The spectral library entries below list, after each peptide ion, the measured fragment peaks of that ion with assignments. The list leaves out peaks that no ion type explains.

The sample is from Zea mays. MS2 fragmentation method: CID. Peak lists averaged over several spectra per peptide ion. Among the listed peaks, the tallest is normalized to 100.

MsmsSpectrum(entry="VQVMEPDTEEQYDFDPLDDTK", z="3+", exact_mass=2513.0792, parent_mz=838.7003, mz=[327.196,458.235,478.206,559.286,587.278,614.762,615.265,669.784,678.790,688.339,743.309,803.368,900.398,950.435,964.397,1029.439,1065.462,1143.976,1158.490,1228.526,1286.542], rel_int=[21,22,19,10,100,13,15,11,16,78,11,57,17,40,30,27,61,14,15,33,10], label=["b3+","b4+","y4+","a5+","b5+","y10++","y10++ M+1","y11-H2O++","y11++","y6+","y12++","y7+","b8+","y8+","y16++","b9+","y9+","y19++","b10+","y10+","b11+"])
Posterior probability: 99%